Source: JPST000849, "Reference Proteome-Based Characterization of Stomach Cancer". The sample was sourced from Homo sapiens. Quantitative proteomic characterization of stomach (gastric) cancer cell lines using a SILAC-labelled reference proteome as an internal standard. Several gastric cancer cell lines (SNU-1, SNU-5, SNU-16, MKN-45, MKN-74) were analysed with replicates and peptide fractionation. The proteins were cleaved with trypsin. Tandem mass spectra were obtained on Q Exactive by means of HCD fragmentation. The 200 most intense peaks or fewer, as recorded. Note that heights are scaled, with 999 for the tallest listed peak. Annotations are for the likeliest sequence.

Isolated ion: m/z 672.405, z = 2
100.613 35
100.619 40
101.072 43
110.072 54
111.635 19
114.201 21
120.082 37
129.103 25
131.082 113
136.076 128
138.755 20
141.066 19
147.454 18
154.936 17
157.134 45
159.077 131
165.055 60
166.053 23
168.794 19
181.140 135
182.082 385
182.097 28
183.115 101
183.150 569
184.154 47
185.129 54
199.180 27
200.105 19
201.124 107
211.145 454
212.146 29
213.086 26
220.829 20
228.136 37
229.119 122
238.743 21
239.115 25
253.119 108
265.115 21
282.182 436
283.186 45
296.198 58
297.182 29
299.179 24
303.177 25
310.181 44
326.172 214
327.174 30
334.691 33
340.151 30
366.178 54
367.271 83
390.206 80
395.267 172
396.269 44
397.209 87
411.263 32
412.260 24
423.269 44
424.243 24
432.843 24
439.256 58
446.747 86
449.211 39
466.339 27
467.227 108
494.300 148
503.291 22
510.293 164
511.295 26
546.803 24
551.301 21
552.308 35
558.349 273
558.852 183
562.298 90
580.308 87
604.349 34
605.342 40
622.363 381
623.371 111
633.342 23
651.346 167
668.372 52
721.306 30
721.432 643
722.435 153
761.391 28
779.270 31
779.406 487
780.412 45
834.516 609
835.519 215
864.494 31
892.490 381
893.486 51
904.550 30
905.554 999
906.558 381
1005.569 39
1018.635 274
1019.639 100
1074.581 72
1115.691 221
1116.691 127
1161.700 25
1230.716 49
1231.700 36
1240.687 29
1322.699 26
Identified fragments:
101.072 → imm. Q
157.134 → internal-LA-CO
181.140 → y1
183.150 → internal-PL-CO
184.154 → internal-PL-CO 13C
185.129 → internal-LA
200.105 → internal-QA
201.124 → a2
211.145 → internal-PL
212.146 → internal-PL 13C
213.086 → internal-DP
228.136 → internal-VQ
229.119 → b2
282.182 → internal-PLA
283.186 → internal-PLA 13C
310.181 → y2
326.172 → b3
327.174 → b3 13C
395.267 → internal-PLAL
396.269 → internal-PLAL 13C
397.209 → internal-DPLA
411.263 → a4
423.269 → y3
439.256 → b4
494.300 → y4
510.293 → b5
511.295 → b5 13C
558.349 → y10++
558.852 → y10++ 13C
604.349 → y5-H2O
605.342 → y5-NH3
622.363 → y5
623.371 → y5 13C
721.432 → y6
722.435 → y6 13C
834.516 → y7
835.519 → y7 13C
905.554 → y8
906.558 → y8 13C
1018.635 → y9
1019.639 → y9 13C
1115.691 → y10
1116.691 → y10 13C
1230.716 → y11
Proposed sequence: IDPLALVQAIER[Label:13C(6)], 0.99
Mods: a heavy SILAC label on R12
Monoisotopic mass: 1342.7916 Da
Backbone bonds with an ion: 11 of 11
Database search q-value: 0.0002
Protein: E3 ubiquitin-protein ligase TRIP12 (TRIP12, Q14669)
Protein's organism: Homo sapiens
Observed mass: 1342.795 Da
Residues whose order the peaks leave open: none